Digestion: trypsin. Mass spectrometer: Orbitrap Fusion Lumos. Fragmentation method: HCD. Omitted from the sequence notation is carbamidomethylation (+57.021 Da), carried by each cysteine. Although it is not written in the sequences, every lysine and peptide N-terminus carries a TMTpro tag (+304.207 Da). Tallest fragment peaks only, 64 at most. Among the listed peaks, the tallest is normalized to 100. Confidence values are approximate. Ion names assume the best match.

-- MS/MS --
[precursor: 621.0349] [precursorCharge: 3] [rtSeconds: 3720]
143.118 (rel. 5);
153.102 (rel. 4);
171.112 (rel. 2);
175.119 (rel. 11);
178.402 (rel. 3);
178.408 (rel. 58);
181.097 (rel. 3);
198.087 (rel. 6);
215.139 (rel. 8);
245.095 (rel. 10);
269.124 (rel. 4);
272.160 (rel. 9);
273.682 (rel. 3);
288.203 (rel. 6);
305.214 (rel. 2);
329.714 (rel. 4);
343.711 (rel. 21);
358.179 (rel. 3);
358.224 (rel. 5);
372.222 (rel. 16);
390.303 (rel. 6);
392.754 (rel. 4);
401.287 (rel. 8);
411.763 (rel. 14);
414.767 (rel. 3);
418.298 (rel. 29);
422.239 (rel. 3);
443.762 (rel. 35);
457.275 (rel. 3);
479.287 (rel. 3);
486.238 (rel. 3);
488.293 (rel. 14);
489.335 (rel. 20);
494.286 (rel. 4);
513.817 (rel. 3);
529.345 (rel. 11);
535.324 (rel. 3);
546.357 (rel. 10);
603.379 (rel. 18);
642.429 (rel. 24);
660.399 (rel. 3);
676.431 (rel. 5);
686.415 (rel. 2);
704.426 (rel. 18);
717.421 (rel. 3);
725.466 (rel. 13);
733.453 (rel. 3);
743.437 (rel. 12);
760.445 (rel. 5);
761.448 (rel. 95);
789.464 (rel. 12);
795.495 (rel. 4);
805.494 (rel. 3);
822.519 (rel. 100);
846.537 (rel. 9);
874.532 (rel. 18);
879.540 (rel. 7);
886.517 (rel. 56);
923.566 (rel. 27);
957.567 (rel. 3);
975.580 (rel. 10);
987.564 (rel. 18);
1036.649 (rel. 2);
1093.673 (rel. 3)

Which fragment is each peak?
y1 +R 175.119, y2 +I 288.203, y3 +L 401.287, y4 +Q 529.345, y5 +L 642.429, y6 +M(+15.99) 789.464, y7 +P 886.517, y7^2 443.762, y8 +T 987.564, y8^2 494.286, b1 +I 418.298, b2 +A 489.335, b3 +G 546.357, b4 +G 603.379, b5 +T 704.426, b6 +G 761.448, b7 +I 874.532, b8 +T 975.580, y6-CH4SO 725.466, y7-CH4SO 822.519, y7-CH4SO^2 411.763, y8-CH4SO 923.566, y9-CH4SO 1036.649, y10-CH4SO 1093.673, b5-H2O 686.415, b6-H2O 743.437, b8-H2O 957.567, a1 390.303, a5 676.431, a6 733.453, a7 846.537, int. GI-CO 143.118, int. GI 171.112, int. IT 215.139, int. PM(+15.99) 245.095, int. TGI 272.160, int. PM(+15.99)L 358.179, int. PM(+15.99)LQ 486.238, tag ion 305.214

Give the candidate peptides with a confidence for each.
- IAGGTGITPM(+15.99)LQLIR - 99%

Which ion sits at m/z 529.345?
m/z 529.345: y4, the last 4 residues (QLIR), charge 1+.

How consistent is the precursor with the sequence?
Using the theoretical m/z of 621.0349, one obtains an error of +0.1 ppm.

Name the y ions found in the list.
y1, y2, y3, y4, y5, y6, y7 and y8.